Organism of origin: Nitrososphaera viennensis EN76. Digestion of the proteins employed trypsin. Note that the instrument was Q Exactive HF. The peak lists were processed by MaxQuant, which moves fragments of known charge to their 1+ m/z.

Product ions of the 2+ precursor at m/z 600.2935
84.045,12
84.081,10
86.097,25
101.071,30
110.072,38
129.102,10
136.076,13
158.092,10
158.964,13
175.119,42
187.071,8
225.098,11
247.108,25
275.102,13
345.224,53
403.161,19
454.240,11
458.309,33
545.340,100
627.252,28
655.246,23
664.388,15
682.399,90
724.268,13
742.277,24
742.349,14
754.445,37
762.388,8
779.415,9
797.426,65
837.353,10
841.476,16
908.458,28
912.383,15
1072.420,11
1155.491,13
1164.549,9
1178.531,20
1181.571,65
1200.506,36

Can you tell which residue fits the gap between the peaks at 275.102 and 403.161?
Gap of 128.059 observed, consistent with residue mass 128.059 for glutamine (Q).

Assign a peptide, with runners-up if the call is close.
[Gln->pyro-Glu]-QYQDHSIGIR
Confidence in the match: 99%

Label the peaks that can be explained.
a1+ (84.05) | immonium L/I (86.10) | immonium Q (101.07) | immonium H (110.07) | immonium Y (136.08) | y1-NH3+ (158.09) | y1+ (175.12) | internal-HS (225.10) | a2+ (247.11) | b2+ (275.10) | y3+ (345.22) | b3+ (403.16) | y8-H2O++ (454.24) | y4+ (458.31) | y5+ (545.34) | a5+ (627.25) | b5+ (655.25) | y6-H2O+ (664.39) | y6+ (682.40) | b6-H2O+ (724.27) | b6+ (742.28) | y7-H2O+ (779.42) | y7+ (797.43) | b7-H2O+ (837.35) | y8-NH3+ (908.46) | b8+ (912.38)